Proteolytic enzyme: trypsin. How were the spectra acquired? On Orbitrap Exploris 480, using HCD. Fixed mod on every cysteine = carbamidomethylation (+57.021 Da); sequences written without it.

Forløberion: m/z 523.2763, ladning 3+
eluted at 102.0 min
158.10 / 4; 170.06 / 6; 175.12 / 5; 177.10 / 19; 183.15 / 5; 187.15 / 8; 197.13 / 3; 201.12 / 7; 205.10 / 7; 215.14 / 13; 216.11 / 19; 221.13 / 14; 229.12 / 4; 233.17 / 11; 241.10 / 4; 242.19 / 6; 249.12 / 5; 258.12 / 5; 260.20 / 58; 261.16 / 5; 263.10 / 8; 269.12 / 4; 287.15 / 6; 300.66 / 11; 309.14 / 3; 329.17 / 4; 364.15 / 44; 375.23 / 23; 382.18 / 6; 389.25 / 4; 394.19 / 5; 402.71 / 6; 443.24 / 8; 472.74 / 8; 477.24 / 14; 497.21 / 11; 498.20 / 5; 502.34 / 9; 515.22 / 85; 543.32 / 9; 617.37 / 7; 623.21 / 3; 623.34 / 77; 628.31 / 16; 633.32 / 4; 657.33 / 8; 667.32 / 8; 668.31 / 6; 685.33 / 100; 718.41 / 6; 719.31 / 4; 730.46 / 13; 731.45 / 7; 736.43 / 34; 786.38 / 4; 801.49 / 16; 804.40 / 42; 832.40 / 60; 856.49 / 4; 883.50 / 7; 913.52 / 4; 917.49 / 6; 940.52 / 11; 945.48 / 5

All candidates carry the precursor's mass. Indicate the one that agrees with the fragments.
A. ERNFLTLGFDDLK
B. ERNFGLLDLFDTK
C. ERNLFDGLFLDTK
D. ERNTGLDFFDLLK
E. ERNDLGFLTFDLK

E (ERNDLGFLTFDLK).

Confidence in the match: 99%
Interpreted peaks:
260.20: y2
375.23: y3
623.34: y5
736.43: y6
883.50: y7
940.52: y8
515.22: b4
258.12: b4 2+
628.31: b5
685.33: b6
832.40: b7
945.48: b8
242.19: y2-H2O
718.41: y6-H2O
633.32: y11-NH3 2+
269.12: b2-NH3
382.18: b3-H2O
497.21: b4-H2O
667.32: b6-H2O
657.33: a6
804.40: a7
917.49: a8
177.10: internal-GF-CO
187.15: internal-LT-CO
197.13: internal-LT-H2O
201.12: internal-DL-CO
205.10: internal-GF
215.14: internal-LT
221.13: internal-TF-CO
229.12: internal-DL
233.17: internal-FL-CO
249.12: internal-TF
261.16: internal-FL
263.10: internal-FD
364.15: internal-TFD
477.24: internal-LTFD